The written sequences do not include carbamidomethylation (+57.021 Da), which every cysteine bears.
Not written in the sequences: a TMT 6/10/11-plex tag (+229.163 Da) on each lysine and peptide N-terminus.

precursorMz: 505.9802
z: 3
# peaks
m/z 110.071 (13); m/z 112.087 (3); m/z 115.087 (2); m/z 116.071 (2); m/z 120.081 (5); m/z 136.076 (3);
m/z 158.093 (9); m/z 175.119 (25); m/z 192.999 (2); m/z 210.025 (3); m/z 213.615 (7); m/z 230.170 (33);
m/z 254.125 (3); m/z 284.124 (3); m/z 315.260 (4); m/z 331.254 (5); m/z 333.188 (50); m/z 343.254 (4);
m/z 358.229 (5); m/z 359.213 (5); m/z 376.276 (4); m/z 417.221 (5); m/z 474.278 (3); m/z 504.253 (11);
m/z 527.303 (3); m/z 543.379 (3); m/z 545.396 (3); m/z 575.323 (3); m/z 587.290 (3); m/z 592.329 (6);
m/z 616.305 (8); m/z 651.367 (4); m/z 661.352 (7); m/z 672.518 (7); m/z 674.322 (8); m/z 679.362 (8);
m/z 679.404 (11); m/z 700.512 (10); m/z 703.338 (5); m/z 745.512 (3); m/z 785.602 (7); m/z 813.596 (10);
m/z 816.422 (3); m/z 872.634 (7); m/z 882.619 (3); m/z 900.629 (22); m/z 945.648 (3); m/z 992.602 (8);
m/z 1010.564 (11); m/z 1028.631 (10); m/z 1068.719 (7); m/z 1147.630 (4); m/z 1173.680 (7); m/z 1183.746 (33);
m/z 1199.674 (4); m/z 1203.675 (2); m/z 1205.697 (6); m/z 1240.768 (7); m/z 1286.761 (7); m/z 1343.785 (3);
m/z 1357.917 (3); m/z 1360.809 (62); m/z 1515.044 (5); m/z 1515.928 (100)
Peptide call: LKLSPADGTR
Estimated probability: 99%
Mods: only the fixed ones
Intensity explained: 58%
Backbone bonds with an ion: 8 of 9
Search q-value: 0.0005
Source protein: Collagen alpha-1(XII) chain (COL12A1, Q99715)
Species: Homo sapiens
Order taken from the database: P5-A6
Peak assignments: 112.09 imm(R-NH3), 158.09 y1-NH3, 175.12 y1, 230.17 tag ion, 284.12 internal PAD, 315.26 a1, 333.19 y3, 343.25 b1, 616.31 y6, 672.52 a2, 700.51 b2, 703.34 y7, 785.60 a3, 813.60 b3, 816.42 y8, 872.63 a4, 882.62 b4-H2O, 900.63 b4, 1068.72 b6, 1173.68 y9, 1183.75 b7, 1240.77 b8, 1515.93 precursor

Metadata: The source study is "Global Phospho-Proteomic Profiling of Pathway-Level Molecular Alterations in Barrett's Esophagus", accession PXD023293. In terms of species, the sample is from Homo sapiens. The sample: material: esophageal biopsy; multiplexed: Barrett's esophagus, paired adjacent normal and non-Barrett's control biopsies. Protease for the digest: trypsin. Acquired on Q Exactive HF-X. Note that fragments of known charge are reported as if singly charged.